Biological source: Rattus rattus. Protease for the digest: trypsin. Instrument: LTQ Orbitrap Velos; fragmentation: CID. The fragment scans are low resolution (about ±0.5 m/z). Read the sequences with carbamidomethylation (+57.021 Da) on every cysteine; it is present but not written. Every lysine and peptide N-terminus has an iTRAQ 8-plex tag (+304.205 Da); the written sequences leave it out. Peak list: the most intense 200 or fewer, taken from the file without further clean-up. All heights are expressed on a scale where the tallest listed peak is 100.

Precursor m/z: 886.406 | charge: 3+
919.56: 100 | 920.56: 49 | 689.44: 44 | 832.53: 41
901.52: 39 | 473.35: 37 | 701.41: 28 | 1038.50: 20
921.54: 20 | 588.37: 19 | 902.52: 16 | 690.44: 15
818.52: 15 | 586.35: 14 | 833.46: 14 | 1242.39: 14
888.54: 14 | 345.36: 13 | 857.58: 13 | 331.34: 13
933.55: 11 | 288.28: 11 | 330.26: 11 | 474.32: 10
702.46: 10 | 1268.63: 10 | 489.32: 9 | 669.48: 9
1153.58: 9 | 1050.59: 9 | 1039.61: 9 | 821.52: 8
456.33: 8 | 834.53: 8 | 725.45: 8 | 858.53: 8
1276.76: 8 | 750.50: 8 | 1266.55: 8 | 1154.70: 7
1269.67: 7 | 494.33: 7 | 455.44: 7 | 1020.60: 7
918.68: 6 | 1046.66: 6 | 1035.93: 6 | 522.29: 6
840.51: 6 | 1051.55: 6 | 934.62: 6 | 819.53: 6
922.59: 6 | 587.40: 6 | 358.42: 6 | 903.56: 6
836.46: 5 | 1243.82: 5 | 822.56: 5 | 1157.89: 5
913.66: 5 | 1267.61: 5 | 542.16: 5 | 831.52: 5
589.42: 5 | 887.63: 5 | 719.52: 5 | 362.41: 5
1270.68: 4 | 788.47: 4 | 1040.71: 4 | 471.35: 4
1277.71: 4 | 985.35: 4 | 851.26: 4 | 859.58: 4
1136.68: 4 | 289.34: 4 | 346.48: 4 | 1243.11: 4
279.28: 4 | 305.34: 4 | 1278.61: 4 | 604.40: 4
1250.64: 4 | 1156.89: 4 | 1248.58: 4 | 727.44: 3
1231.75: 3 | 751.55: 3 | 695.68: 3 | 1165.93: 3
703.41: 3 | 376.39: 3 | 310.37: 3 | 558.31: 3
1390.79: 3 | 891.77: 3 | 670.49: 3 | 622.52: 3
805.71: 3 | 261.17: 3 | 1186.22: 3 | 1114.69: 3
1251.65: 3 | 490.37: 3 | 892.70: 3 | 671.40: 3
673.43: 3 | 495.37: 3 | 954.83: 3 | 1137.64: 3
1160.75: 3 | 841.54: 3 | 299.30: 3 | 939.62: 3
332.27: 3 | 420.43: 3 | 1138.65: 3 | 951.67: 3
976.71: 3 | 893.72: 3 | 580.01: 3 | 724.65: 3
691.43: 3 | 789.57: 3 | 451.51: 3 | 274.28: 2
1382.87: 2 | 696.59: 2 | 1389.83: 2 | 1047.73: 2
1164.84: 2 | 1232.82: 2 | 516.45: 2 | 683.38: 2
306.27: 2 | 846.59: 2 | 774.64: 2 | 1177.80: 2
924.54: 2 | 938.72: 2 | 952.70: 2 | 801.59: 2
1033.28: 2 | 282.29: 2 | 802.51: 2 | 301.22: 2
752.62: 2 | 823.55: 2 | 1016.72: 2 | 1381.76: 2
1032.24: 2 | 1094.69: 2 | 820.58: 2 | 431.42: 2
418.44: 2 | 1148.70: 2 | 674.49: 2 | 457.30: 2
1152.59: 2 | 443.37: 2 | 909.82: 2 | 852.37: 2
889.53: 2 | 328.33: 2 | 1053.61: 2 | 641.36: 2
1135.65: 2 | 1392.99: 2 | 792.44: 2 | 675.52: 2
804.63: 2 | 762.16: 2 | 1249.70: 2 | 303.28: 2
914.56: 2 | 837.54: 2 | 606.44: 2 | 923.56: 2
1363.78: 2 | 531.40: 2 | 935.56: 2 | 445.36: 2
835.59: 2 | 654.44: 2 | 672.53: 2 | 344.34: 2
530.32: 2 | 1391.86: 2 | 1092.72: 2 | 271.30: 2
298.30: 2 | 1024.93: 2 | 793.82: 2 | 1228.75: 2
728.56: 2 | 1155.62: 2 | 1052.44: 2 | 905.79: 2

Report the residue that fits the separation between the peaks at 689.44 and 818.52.
Measured gap 129.08 versus residue mass 129.04: a match to glutamate (E).

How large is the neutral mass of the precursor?
Applying (m/z − 1.00728) × 3 yields 2656.196 Da.

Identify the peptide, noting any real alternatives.
GCFYSPPYLDDYGETDQGLR
Certainty: secure, 99%

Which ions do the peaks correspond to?
288.28 is y2; 345.36 is y3 or y6^2+; 456.33 is y4-17; 457.30 is y4-17 M+1; 473.35 is y4; 474.32 is y4 M+1; 494.33 is a2; 522.29 is b2; 588.37 is y5; 589.42 is y5 M+1; 669.48 is b3; 670.49 is b3 M+1; 689.44 is y6; 690.44 is y6 M+1; 818.52 is y7; 819.53 is y7 M+1; 821.52 is y14^2+; 832.53 is b4; 833.46 is b4 M+1; 857.58 is y8-18; 858.53 is y8-18 M+1; 901.52 is b5-18; 902.52 is b5-18 M+1; 919.56 is b5; 1038.50 is y9; 1039.61 is y9 M+1; 1153.58 is y10; 1154.70 is y10 M+1; 1242.39 is b19^2+; 1268.63 is y11; 1269.67 is y11 M+1; 1276.76 is b8; 1277.71 is b8 M+1; 1381.76 is y12; 1389.83 is b9

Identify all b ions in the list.
b2, b3, b4, b5, b8, b9 and b19.

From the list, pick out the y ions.
y2, y4, y5, y6, y7, y9, y10, y11, y12 and y14.